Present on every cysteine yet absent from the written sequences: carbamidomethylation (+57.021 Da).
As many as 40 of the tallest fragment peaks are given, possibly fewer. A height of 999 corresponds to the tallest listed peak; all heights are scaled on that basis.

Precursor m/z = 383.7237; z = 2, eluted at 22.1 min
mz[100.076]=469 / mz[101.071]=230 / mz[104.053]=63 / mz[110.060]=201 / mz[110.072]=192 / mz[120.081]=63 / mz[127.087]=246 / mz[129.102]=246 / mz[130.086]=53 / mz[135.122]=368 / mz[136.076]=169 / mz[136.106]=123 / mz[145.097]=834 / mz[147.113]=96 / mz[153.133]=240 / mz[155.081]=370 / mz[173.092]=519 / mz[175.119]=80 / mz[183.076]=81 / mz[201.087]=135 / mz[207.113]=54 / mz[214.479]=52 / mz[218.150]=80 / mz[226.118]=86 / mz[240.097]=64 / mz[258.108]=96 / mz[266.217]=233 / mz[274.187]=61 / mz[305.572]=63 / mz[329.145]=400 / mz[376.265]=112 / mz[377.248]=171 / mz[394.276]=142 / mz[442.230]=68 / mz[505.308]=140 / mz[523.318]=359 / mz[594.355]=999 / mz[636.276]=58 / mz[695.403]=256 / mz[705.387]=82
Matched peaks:
153.133	y1 +K(+6)
266.217	y2 +L
394.276	y3 +Q
523.318	y4 +E
594.355	y5 +A
695.403	y6 +T
173.092	b2 +AT
135.122	y1-H2O
136.106	y1-NH3
376.265	y3-H2O
377.248	y3-NH3
505.308	y4-H2O
155.081	b2-H2O
226.118	b3-H2O
145.097	a2
183.076	int. AE-H2O
201.087	int. AE
240.097	int. EQ-H2O
258.108	int. EQ
329.145	int. AEQ
442.230	int. AEQL
101.071	imm(Q)
Proposed peptide: ATAEQLK(+6)
Probability: 0.99
Also possible: none in contention
Modified residues: a heavy SILAC label on K7 | Formula: C26[13C]6H57N9O12 | Bonds covered: 6 of 6 | From protein: Albumin (Alb, P07724) | Position in protein: 563-569 | Taxon: Mus musculus | Observed mass: 765.433 Da | Order not shown by the fragments: none

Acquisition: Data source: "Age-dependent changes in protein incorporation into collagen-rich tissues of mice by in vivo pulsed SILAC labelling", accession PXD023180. Derived from Mus musculus. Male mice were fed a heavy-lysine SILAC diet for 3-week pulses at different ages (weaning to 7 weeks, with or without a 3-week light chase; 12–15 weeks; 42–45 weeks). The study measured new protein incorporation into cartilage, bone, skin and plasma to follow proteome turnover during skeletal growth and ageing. Sample conditions: treatment: pulsed SILAC heavy lysine diet. Cleavage enzyme: trypsin. Fragmentation: HCD.